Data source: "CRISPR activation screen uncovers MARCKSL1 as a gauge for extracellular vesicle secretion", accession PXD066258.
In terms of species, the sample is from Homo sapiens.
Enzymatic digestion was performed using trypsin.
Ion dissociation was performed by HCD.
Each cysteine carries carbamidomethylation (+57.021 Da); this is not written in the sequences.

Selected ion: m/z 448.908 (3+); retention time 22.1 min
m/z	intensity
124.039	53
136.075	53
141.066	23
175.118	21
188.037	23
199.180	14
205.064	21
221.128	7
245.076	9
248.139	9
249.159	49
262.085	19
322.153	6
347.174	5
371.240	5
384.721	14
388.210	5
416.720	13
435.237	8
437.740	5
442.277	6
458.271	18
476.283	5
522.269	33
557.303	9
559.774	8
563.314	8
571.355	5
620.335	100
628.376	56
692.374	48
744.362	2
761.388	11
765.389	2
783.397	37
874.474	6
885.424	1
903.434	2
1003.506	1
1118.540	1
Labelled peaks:
y1 +R: 175.12
y6: 761.39
y7 +L: 874.47
y7 2+: 437.74
y8 +E: 1003.51
y9 +D: 1118.54
y9 2+: 559.77
y6-NH3: 744.36
a2: 199.18
Candidate sequences:
- LIDELENSQKR (prob. 0.90)
Modified residues: none; Chemical formula: C56H97N17O21; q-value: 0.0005; Source protein: Kinesin-like protein KIF21A (KIF21A, Q7Z4S6); Position in protein: 660-670; Species: Homo sapiens; Neutral mass: 1343.702 Da